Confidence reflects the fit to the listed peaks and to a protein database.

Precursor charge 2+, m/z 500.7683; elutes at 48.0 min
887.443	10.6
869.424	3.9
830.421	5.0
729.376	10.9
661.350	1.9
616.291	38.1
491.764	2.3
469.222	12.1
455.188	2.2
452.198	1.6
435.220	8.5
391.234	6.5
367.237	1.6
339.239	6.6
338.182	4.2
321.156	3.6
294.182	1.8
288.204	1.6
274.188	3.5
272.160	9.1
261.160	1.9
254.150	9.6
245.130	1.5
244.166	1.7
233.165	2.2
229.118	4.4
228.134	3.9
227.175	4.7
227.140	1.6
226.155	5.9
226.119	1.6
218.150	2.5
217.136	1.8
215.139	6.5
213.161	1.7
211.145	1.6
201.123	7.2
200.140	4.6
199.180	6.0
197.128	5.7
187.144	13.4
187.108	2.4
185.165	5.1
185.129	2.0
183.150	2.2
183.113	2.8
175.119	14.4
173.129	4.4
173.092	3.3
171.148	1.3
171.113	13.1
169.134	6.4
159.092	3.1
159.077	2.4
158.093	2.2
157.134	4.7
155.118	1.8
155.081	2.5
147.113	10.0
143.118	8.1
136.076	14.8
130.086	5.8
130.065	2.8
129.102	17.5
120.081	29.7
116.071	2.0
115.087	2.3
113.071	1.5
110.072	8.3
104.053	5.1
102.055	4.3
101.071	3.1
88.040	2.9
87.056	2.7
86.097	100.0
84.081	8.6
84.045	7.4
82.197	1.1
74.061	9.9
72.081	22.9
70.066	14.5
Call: LGTLFMYR 99%
Modified residues: none | Chemical formula: C47H73N11O11S | Theoretical neutral mass: 999.5212 Da | Precursor error: +0.9 ppm | Share of listed intensity explained: 60% | Bonds covered: 7 of 7 | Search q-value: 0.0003 | Neutral mass: 999.522 Da | Order not shown by the fragments: none
Assigned peaks: immonium T 74.061, immonium L/I 86.097, immonium M 104.053, immonium F 120.081, immonium Y 136.076, a2 143.118, y1-NH3 158.093, int. GT 159.077, b2 171.113, y1 175.119, int. TL-CO 187.144, int. TL-H2O 197.128, int. TL 215.139, int. LF-CO 233.165, a3 244.166, b3-H2O 254.150, int. LF 261.160, b3 272.160, y2-NH3 321.156, y2 338.182, b4-H2O 367.237, y7-H2O(2+) 435.220, y3-NH3 452.198, y3 469.222, parent-H2O(2+) 491.764, y4 616.291, y5 729.376, y6 830.421, y7 887.443

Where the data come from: Proteolytic enzyme: trypsin.